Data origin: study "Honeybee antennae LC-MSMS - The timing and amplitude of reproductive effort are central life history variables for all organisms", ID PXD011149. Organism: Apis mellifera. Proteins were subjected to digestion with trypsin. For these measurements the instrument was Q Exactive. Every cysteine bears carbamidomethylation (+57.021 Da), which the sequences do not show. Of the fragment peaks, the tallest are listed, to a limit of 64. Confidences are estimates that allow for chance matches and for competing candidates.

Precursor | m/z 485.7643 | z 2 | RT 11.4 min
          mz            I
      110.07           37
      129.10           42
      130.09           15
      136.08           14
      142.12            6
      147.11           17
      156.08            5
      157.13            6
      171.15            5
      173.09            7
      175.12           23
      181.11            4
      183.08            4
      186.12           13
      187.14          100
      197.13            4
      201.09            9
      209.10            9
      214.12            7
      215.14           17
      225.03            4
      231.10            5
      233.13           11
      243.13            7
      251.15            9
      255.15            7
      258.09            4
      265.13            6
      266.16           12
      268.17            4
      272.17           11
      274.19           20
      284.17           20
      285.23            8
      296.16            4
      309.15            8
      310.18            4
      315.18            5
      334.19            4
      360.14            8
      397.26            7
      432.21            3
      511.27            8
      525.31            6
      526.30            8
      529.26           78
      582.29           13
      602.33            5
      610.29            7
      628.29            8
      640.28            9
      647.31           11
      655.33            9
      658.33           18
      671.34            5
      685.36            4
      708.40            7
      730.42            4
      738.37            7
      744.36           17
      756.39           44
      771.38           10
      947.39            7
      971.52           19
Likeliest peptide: TITEELHK - firm, 99%
Modifications: none | Monoisotopic mass: 969.5131 Da | Matched intensity: 41% | Backbone bonds with an ion: 5 of 7 | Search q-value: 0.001 | Species: Apis mellifera | Residues whose order the peaks leave open: T1-I2, T3-E4
Matched peaks: a2 at 187.14, y6 at 756.39, y1-H2O at 129.10, H immonium at 110.07, y2 at 284.17, b2 at 215.14, y1 at 147.11, y1-NH3 at 130.09, y2-H2O at 266.16, y4 at 526.30, int TEE at 360.14, y6-H2O at 738.37, y3 at 397.26, b2-H2O at 197.13